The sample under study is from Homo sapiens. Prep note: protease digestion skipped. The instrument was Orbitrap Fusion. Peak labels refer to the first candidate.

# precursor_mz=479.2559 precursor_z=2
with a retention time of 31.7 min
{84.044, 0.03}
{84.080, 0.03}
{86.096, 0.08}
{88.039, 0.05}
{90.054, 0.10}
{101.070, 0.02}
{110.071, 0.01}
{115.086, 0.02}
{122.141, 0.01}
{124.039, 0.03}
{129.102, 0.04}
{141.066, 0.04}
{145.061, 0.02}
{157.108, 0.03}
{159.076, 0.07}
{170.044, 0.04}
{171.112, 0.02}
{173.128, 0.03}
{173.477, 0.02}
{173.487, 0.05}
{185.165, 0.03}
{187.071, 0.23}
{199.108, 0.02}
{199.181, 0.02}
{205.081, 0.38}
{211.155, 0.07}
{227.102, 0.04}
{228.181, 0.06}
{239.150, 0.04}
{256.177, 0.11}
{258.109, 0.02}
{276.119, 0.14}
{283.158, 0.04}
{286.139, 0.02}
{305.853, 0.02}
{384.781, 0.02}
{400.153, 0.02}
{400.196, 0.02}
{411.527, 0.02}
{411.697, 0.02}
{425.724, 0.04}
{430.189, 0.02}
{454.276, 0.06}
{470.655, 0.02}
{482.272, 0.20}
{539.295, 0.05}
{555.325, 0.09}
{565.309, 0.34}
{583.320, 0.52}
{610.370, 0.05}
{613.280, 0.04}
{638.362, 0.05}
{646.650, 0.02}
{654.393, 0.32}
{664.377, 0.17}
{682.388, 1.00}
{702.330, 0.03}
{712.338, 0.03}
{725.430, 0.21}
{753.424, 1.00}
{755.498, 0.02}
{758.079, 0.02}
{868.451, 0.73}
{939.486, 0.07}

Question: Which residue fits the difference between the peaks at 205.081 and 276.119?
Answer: The gap comes to 71.038. The residue that fits is alanine (A), residue mass 71.037.

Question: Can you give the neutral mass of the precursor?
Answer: 956.497 Da; that is (m/z − 1.00728) times 2.

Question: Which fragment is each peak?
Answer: imm. E-H2O (84.044), imm. D (88.039), y1 (90.054), internal VA (171.112), y2-H2O (187.071), internal PE-CO (199.108), y2 (205.081), internal PE (227.102), a2 (228.181), b2-NH3 (239.150), b2 (256.177), y3-H2O (258.109), y3 (276.119), b5-H2O++ (283.158), internal VAD (286.139), b8-H2O++ (425.724), a4 (454.276), b4 (482.272), a5 (555.325), b5-H2O (565.309), b5 (583.320), internal PETVAD (613.280), a6 (654.393), b6-H2O (664.377), b6 (682.388), y7 (702.330), a7 (725.430), b7 (753.424), b8 (868.451)

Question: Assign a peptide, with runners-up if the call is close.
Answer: RVPETVADA, 99%

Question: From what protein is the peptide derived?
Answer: Adrenodoxin, mitochondrial (FDX1, P10109), residues 166 to 174.